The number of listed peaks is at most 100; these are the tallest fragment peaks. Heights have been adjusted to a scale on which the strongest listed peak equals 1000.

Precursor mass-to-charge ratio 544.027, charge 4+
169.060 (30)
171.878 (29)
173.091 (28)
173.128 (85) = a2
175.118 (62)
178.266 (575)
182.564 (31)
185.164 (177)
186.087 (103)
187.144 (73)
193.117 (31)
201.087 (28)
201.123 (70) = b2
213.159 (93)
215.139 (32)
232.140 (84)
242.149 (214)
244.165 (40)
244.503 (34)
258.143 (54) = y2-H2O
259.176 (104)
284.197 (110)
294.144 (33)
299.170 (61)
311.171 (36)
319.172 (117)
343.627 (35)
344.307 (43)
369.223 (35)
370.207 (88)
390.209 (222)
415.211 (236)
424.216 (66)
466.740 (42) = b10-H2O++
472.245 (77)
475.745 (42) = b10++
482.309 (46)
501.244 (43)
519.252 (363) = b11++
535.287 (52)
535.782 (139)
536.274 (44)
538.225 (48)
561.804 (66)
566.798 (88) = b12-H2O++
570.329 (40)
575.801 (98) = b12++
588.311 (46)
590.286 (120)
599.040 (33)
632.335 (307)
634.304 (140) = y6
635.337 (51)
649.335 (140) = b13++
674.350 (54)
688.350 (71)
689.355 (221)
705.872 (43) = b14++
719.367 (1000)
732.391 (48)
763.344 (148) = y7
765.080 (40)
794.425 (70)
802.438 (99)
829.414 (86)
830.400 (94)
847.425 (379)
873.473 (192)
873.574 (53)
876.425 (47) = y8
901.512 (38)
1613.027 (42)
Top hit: VTSTGRPGHGSLFIEDTAAEK
Chance of being right: 90%
Not ruled out: nothing close
Chemical formula: C93H149N27O33
Monoisotopic mass: 2172.0811 Da
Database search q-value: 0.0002
Protein match: Aminoacylase-1 (ACY1, A0A2I3N7F2)
Neutral mass: 2172.079 Da
Residues whose order the peaks leave open: V1-T2, S3-G10, D16-K21
Probable second peptide in the scan: AGLQSLEASGR, 2+, precursor 544.79. Ions: y1 175.118, y2 232.140, b3 242.149, y3 319.172, b4 370.207, y4 390.209, y6 632.335, y7 719.367, y8 847.425

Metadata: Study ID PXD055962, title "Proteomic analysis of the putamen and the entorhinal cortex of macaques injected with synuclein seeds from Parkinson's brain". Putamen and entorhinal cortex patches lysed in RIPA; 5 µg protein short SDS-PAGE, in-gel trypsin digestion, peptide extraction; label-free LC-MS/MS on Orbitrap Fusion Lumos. Experimental condition: organism: Papio (baboon). Digestion enzyme: trypsin. Fragmentation: HCD; instrument: Orbitrap Fusion Lumos.